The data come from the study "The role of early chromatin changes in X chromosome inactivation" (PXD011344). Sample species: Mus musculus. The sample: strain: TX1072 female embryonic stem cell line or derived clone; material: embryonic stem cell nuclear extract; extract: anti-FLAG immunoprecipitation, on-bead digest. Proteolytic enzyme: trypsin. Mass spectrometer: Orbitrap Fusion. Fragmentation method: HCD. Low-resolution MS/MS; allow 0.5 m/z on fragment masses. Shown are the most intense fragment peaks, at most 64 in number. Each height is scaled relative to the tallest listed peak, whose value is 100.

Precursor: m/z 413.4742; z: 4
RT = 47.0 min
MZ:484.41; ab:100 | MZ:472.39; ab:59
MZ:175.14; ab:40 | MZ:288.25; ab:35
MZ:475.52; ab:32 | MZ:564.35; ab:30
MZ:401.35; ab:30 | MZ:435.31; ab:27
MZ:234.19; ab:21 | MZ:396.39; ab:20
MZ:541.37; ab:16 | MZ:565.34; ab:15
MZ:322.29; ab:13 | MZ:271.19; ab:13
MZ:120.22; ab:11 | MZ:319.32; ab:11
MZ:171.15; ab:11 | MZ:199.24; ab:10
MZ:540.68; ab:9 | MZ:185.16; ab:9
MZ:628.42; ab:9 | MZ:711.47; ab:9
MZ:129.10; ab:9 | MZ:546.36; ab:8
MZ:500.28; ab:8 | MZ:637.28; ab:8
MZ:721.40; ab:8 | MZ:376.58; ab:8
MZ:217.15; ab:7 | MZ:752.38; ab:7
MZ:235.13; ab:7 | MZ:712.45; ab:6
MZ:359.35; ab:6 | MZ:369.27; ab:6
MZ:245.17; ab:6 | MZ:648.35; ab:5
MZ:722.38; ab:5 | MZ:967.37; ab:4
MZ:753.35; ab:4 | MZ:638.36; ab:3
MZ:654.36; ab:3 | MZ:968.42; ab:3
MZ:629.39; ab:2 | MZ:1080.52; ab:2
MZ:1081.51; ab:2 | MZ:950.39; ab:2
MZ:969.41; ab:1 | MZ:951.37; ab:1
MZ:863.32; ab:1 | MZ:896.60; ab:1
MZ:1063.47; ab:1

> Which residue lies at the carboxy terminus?
R (arginine).

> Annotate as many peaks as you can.
  175.14 y1
  288.25 y2
  401.35 y3
  472.39 y4
  896.60 y8
  967.37 b8
  484.41 b8++
  1080.52 b9
  540.68 b9++
  271.19 y2-NH3
  199.24 b2-NH3
  475.52 b8-H2O++
  968.42 b8 M+1
  1081.51 b9 M+1

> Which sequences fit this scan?
NTDHMRPDIVALLR [secure]

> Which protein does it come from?
Unconventional myosin-IXa (Myo9a, Q8C170), residues 668 to 681.

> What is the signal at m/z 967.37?
m/z 967.37 is labelled b8, which refers to the first 8 residues (NTDHMRPD), charge 1+.

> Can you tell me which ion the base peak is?
mz=484.41; ion=b8++; description=the first 8 residues (NTDHMRPD), charge 2+